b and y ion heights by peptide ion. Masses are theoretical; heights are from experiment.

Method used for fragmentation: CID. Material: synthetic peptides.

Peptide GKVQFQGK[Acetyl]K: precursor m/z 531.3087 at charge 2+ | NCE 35
876.4938[100] = y7
777.4254[81] = y6
649.3668[63] = y5
915.5047[33] = b8
186.1237[32] = b2
374.2398[32] = y3
502.2984[29] = y4
285.1921[23] = b3
688.3777[12] = b6
502.7980[10] = y8^2
560.3191[9] = b5
413.2507[8] = b4
438.7505[7] = y7^2
317.2183[5] = y2
745.3992[3] = b7
458.2560[2] = b8^2

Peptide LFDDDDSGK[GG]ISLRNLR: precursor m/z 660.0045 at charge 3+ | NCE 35
859.4268[100] = y14^2
801.9133[17] = y13^2
932.9610[11] = y15^2
629.3729[9] = y10^2
744.3999[6] = y12^2
686.8864[4] = y11^2
261.1598[3] = b2
585.8569[3] = y9^2
376.1867[1] = b3
436.2773[1] = y7^2
491.2137[1] = b4
606.2406[1] = b5

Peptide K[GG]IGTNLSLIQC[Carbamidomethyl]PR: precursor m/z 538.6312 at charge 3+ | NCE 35
560.2609[100] = y4
527.8164[88] = b9^2
673.3450[60] = y5
432.2024[57] = y3
591.8457[53] = b10^2
471.2744[44] = b8^2
337.1761[26] = y5^2
671.8610[25] = b11^2
514.2984[22] = b4
272.1717[21] = y2
941.5414[21] = b8
437.2342[19] = y7^2
786.4291[18] = y6
393.7182[17] = y6^2
414.7323[16] = b7^2
741.4254[15] = b6
828.4574[13] = b7
686.3743[11] = y12^2
873.4611[9] = y7
628.3413[8] = b5
280.6341[7] = y4^2
356.2292[7] = b2
720.3874[7] = b12^2
371.2163[6] = b6^2
493.7762[5] = y8^2
629.8323[4] = y11^2
1054.6255[4] = b9
175.1190[3] = y1
601.3215[3] = y10^2
550.7977[2] = y9^2
314.6743[1] = b5^2

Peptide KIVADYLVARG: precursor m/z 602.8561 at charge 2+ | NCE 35
963.5258[100] = y9
1076.6099[50] = y10
678.3933[42] = y6
864.4574[41] = y8
793.4203[30] = y7
527.3188[25] = b5
565.3400[22] = b10^2
515.3300[14] = y5
402.2459[13] = y4
303.1775[9] = y3
803.4662[9] = b7
690.3821[8] = b6
412.2918[7] = b4
242.1863[6] = b2
902.5346[5] = b8
341.2547[4] = b3
973.5717[4] = b9
432.7323[2] = y8^2
232.1404[1] = y2

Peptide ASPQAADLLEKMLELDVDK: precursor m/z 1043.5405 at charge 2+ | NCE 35
964.5059[100] = y17^2
1219.6239[18] = y10
1445.7920[17] = y12
1332.7079[16] = y11
1090.5813[15] = y9
962.4863[13] = y8
1560.8190[11] = y13
1368.7191[10] = b13
1497.7617[10] = b14
589.3192[9] = y5
718.3618[9] = y6
831.4458[9] = y7
1631.8561[9] = y14
1255.6351[8] = b12
476.2351[7] = y4
996.4996[7] = b10
1725.8728[7] = b16
851.9502[6] = y15^2
867.4570[6] = b9
1702.8932[6] = y15
361.2082[5] = y3
754.3730[5] = b8
970.4877[5] = b18^2
1008.0219[5] = y18^2
1610.8458[5] = b15
455.2249[3] = b5
641.2889[3] = b7
863.4400[3] = b16^2
1824.9412[3] = b17
1939.9681[3] = b18
526.2620[2] = b6
816.4316[2] = y14^2
912.9742[2] = b17^2
915.9795[2] = y16^2
1124.5946[2] = b11
723.3997[1] = y12^2
805.9266[1] = b15^2

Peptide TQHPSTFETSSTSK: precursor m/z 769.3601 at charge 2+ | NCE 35
1171.5477[100] = y11
654.8069[98] = y12^2
367.1725[31] = b3
739.3469[13] = y7
1074.4950[12] = y10
1308.6067[12] = y12
586.2775[9] = y11^2
610.3043[6] = y6
886.4153[4] = y8
987.4630[4] = y9
696.3073[3] = b13^2
928.4159[3] = b8
230.1135[2] = b2
422.2245[2] = y4
509.2566[2] = y5
652.3049[2] = b6
1116.4956[2] = b10
443.7113[1] = y8^2
494.2351[1] = y9^2
515.2354[1] = b9^2
799.3734[1] = b7
1304.5753[1] = b12

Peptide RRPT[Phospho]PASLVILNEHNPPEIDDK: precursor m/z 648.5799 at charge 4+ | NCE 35
813.3989[100] = y7
593.6403[89] = b15^3
1001.0180[67] = y18^2
586.3210[47] = b10^2
916.9731[34] = y16^2
667.6811[31] = y18^3
555.6259[29] = b14^3
262.1397[28] = y2
296.1418[28] = b4^2
764.4058[27] = b13^2
591.2762[26] = b4
380.1867[23] = b6^2
927.4418[23] = y8
529.7790[21] = b9^2
716.3461[21] = y6
816.9150[20] = y14^2
777.3932[18] = b20^3
873.4570[18] = y15^2
701.3563[17] = b18^3
767.3808[16] = y13^2
815.7356[14] = b21^3
480.2448[13] = b8^2
490.2508[12] = y4
532.7540[12] = y9^2
625.9911[12] = b16^3
699.8845[12] = b12^2
832.9352[12] = b14^2
710.8388[11] = y12^2
739.0510[10] = b19^3
582.6404[9] = y15^3
611.6511[9] = y16^3
635.3302[8] = y17^3
760.3700[8] = y20^3
889.9567[8] = b15^2
313.2095[7] = b2
407.2031[7] = y7^2
728.0191[7] = y19^3
938.4831[7] = b16^2
355.5051[6] = y9^3
597.2753[6] = y10^2
377.1667[5] = y3
464.2245[5] = y8^2
544.9458[5] = y14^3
812.4037[5] = y21^3
1051.5308[5] = b18^2
253.7936[4] = b6^3
310.1503[4] = y5^2
358.6767[4] = y6^2
466.9254[4] = b12^3
759.3661[4] = b6
1058.5507[4] = b9
1064.5007[4] = y9
320.4989[3] = b8^3
423.7027[3] = b7^2
509.9396[3] = b13^3
511.9230[3] = y13^3
619.2933[3] = y5
846.3982[3] = b7
952.4916[3] = y17^2
959.4822[3] = b8
1171.6348[3] = b10
344.6682[2] = b5^2
391.2164[2] = b10^3
398.5193[2] = y10^3
428.9111[2] = b11^3
436.5336[2] = y11^3
474.2283[2] = y12^3
654.2968[2] = y11^2
658.3421[2] = b17^3
688.3290[2] = b5
1193.5433[2] = y10
282.8042[1] = b7^3
410.2623[1] = b3
642.8630[1] = b11^2
1091.5250[1] = y19^2
1140.0514[1] = y20^2
1307.5862[1] = y11
1420.6703[1] = y12

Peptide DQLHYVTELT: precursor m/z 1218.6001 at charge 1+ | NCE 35
1099.5419[100] = b9
986.4578[50] = b8
756.3675[36] = b6
657.2991[24] = b5
857.4152[10] = b7
494.2358[7] = b4
862.4305[6] = y7
1103.5731[3] = y9
725.3716[2] = y6
975.5146[2] = y8

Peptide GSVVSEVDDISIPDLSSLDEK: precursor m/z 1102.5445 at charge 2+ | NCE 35
1003.4942[100] = y9
1203.6104[25] = y11
1201.5947[11] = b12
1001.4786[10] = b10
1116.5782[8] = y10
678.3304[4] = y6
1088.5106[4] = b11
1316.6943[4] = y12
1546.7483[4] = y14
791.4146[3] = y7
823.4120[3] = y15^2
591.2985[2] = y5
888.3945[2] = b9
931.4493[2] = y17^2
1431.7213[2] = y13
1526.7584[2] = b15
1645.8167[2] = y15
391.1823[1] = y3
980.9835[1] = y18^2
1030.5177[1] = y19^2
1074.0337[1] = y20^2
1813.9066[1] = b18

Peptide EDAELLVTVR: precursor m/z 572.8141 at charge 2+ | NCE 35
375.2350[100] = y3
474.3035[87] = y4
587.3875[68] = y5
700.4716[34] = y6
558.2406[25] = b5
671.3246[23] = b6
770.3931[21] = b7
274.1874[11] = y2
175.1190[10] = y1
829.5142[10] = y7
445.1565[9] = b4
900.5513[9] = y8
970.5092[7] = b9
871.4407[6] = b8
245.0768[3] = b2
316.1139[3] = b3
450.7793[3] = y8^2
508.2928[2] = y9^2
415.2607[1] = y7^2

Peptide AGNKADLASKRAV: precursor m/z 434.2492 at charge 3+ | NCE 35
372.7400[100] = y7^2
557.2678[39] = b6
560.3515[22] = y5
465.7720[20] = y9^2
586.8409[11] = y11^2
316.1979[10] = y6^2
529.8195[10] = y10^2
280.6794[9] = y5^2
670.3519[8] = b7
615.3517[7] = y12^2
631.3886[6] = y6
473.3195[5] = y4
345.2245[3] = y3
414.7141[3] = b9^2
592.3307[3] = b12^2
243.1088[2] = b3
335.6796[2] = b7^2
371.2037[2] = b4
741.3890[2] = b8

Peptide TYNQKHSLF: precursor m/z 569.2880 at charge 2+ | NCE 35
486.7485[100] = b8^2
437.2325[61] = y7^2
873.4577[42] = y7
430.2065[29] = b7^2
265.1183[20] = b2
518.7642[18] = y8^2
631.3562[17] = y5
503.2613[15] = y4
859.4057[14] = b7
279.1703[9] = y2
759.4148[9] = y6
507.2198[7] = b4
379.1612[4] = b3
972.4897[4] = b8
166.0863[3] = y1
386.6905[3] = b6^2
635.3148[3] = b5
772.3737[3] = b6
366.2024[2] = y3

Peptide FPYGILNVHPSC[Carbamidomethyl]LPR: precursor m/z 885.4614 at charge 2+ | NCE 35
729.3712[100] = y6
866.4301[68] = y7
1041.5516[50] = b9
1079.5415[30] = y9
1192.6255[27] = y10
681.8692[18] = y12^2
965.4985[17] = y8
763.4008[16] = y13^2
811.9272[10] = y14^2
904.4927[9] = b8
1362.7311[9] = y12
691.3813[8] = b6
805.4243[7] = b7
578.2973[6] = b5
596.8164[6] = y10^2
632.3185[6] = y5
1525.7944[5] = y13
1498.7511[4] = b13
545.2864[3] = y4
653.3585[3] = y11^2
1138.6044[3] = b10
1305.7096[3] = y11
385.2558[2] = y3
465.2133[2] = b4
540.2744[2] = y9^2
272.1717[1] = y2
521.2795[1] = b9^2
1385.6671[1] = b12
1595.8040[1] = b14

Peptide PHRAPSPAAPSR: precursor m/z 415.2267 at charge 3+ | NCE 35
573.8100[100] = y11^2
299.6690[75] = y6^2
505.2805[61] = y10^2
359.2037[48] = y3
323.6746[41] = b6^2
430.2408[40] = y4
443.2381[40] = b9^2
598.3307[36] = y6
501.2780[30] = y5
407.7196[24] = b8^2
646.3420[17] = b6
235.1190[15] = b2
372.2010[11] = b7^2
280.1586[6] = b5^2
462.2572[6] = b4
180.1055[5] = y3^2
391.2201[5] = b3
535.2805[4] = b11^2
175.1190[3] = y1
215.6241[3] = y4^2
231.6322[3] = b4^2
262.1510[3] = y2
685.3628[3] = y7
343.1850[2] = y7^2
491.7645[2] = b10^2
559.3099[2] = b5
814.4318[2] = b8
885.4689[2] = b9
427.2299[1] = y9^2